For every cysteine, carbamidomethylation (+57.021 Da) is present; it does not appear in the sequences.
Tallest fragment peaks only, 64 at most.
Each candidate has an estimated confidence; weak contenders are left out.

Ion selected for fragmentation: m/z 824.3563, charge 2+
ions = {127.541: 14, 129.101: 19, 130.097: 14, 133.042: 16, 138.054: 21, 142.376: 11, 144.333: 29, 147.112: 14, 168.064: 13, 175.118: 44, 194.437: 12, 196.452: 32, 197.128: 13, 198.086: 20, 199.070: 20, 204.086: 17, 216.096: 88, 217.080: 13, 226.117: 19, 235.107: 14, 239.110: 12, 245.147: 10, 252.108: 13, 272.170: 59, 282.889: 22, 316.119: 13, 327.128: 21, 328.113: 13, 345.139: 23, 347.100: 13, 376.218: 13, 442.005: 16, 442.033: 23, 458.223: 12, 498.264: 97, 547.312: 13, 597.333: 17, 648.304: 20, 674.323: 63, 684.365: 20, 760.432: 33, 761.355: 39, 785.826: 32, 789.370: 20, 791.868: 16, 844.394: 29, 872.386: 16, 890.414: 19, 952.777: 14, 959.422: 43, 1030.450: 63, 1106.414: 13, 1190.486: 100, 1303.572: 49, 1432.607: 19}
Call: NTELCADCSVPEPR
Conf.: 0.99
Modifications: only the fixed ones
Cleavages seen: 11 of 13
Protein's organism: Sparus aurata
Observed mass: 1646.698 Da
Ions assigned: 133.04 = imm(C(cam)); 175.12 = y1; 197.13 = internal VP; 198.09 = b2-H2O; 199.07 = b2-NH3; 216.10 = b2; 272.17 = y2; 327.13 = b3-H2O; 328.11 = b3-NH3; 345.14 = b3; 347.10 = internal CAD; 458.22 = b4; 498.26 = y4; 597.33 = y5; 684.37 = y6; 844.39 = y7; 959.42 = y8; 1030.45 = y9; 1190.49 = y10; 1303.57 = y11; 1432.61 = y12

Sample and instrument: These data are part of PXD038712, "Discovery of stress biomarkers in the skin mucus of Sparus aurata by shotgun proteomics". Derived from Sparus aurata. Sample details: material: skin mucus; treatment: hypoxia. The protease used was trypsin. MS/MS acquired on Q Exactive.